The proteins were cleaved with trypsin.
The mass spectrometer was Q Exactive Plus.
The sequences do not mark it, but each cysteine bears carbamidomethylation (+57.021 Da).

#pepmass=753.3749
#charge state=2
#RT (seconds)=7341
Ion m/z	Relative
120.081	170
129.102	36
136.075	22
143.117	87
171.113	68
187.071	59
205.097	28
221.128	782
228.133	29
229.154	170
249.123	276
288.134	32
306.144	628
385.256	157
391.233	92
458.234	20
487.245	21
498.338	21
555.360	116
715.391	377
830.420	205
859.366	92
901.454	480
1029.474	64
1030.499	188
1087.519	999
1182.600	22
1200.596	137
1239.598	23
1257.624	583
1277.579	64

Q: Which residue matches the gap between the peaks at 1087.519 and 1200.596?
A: Observed difference: 113.077. Matching residue: leucine or isoleucine (L/I). Residue mass: 113.084.

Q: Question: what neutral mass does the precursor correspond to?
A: From (m/z − 1.00728) × 2 we get 1504.735 Da.

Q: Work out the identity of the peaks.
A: 1087.519 -> y(10) | 221.128 -> a(2) | 306.144 -> b(3) | 1257.624 -> y(12) | 901.454 -> y(8) | 715.391 -> y(6) | 249.123 -> b(2) | 830.420 -> y(7) | 1030.499 -> y(9) | 120.081 -> imm F | 229.154 -> y(2) | 385.256 -> y(3) | 1200.596 -> y(11) | 555.360 -> y(5) | 143.117 -> internal GL-CO | 171.113 -> internal GL | 187.071 -> internal GE | 288.134 -> b(3)-H2O | 228.133 -> internal GLG | 205.097 -> internal FG | 1182.600 -> y(11)-H2O | 498.338 -> y(4) | 487.245 -> internal CGLR | 458.234 -> b(5)-H2O

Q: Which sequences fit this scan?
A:
* TFGLGEADCGLRPL 99%

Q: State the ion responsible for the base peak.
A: The peak at m/z 1087.519 comes from y(10), that is, the last 10 residues (GEADCGLRPL), charge 1+.

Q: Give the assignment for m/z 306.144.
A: It is b(3) at m/z 306.144: the first 3 residues (TFG), charge 1+.

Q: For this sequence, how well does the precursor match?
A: Error +0.6 ppm vs. calculated m/z 753.3745.

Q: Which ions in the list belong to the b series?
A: b2 and b3.